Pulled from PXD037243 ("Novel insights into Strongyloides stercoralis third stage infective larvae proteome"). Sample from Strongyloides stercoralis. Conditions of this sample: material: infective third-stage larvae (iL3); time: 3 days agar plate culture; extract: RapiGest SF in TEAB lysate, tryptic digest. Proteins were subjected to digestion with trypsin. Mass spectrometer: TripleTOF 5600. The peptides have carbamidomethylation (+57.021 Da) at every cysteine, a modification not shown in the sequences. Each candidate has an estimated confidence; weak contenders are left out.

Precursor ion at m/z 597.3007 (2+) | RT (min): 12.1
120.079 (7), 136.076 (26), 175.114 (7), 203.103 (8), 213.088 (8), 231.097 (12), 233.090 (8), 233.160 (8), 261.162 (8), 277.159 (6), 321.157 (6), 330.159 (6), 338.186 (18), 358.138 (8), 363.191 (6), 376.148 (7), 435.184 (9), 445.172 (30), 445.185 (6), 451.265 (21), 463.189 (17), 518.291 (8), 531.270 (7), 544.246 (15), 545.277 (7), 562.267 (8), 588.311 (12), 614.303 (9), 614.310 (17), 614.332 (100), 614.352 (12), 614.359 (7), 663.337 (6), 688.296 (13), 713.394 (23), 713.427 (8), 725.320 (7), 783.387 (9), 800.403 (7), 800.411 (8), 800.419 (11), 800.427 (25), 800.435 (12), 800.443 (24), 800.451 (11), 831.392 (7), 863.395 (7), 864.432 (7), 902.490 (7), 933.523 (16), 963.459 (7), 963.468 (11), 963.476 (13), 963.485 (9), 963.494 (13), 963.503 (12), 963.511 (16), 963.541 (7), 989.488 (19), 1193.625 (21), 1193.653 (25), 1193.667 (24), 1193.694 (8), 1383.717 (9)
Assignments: [(338.186, "y2"), (451.265, "y3"), (614.332, "y4"), (713.394, "y5"), (800.427, "y6"), (963.494, "y7"), (231.097, "b2"), (321.157, "y2-NH3"), (213.088, "b2-H2O"), (376.148, "b3-H2O"), (463.189, "b4-H2O"), (725.320, "b6-H2O"), (203.103, "a2"), (136.076, "Y immonium")]
Match: ETYSVYIYR
P(correct): 99%
PTMs: none | Elemental formula: C56H80N12O17 | Calculated mass: 1192.5764 Da | Bonds covered: 6 of 8 | Observed mass: 1192.587 Da